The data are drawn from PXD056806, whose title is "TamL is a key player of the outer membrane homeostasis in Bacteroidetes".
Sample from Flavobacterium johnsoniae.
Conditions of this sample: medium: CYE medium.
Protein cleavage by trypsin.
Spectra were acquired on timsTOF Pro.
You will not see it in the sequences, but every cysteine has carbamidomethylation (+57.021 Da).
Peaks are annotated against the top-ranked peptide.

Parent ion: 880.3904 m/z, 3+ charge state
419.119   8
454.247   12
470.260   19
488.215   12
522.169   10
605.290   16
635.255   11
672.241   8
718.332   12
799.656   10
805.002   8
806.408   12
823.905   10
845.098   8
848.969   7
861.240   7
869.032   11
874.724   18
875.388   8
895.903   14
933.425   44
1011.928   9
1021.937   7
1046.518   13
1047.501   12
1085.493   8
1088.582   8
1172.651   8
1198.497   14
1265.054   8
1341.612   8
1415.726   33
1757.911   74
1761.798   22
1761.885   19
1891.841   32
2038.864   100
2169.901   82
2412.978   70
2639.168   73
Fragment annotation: 470.26 b4, 522.17 NEM[Oxidation]M internal, 605.29 y9^2, 718.33 y5, 805.00 y19^3, 874.72 parent-NH3^3, 895.90 y14^2, 933.43 y7, 1011.93 y16^2, 1046.52 y8, 1198.50 b10, 1891.84 y15, 2169.90 y17, 2412.98 y19, 2639.17 parent
Top hit: ILNEM[Oxidation]MTYADTMYINTNEHYR [0.65]; ILNEMM[Oxidation]TYADTMYINTNEHYR [0.30]
Taxon: Flavobacterium johnsoniae; Observed mass: 2638.149 Da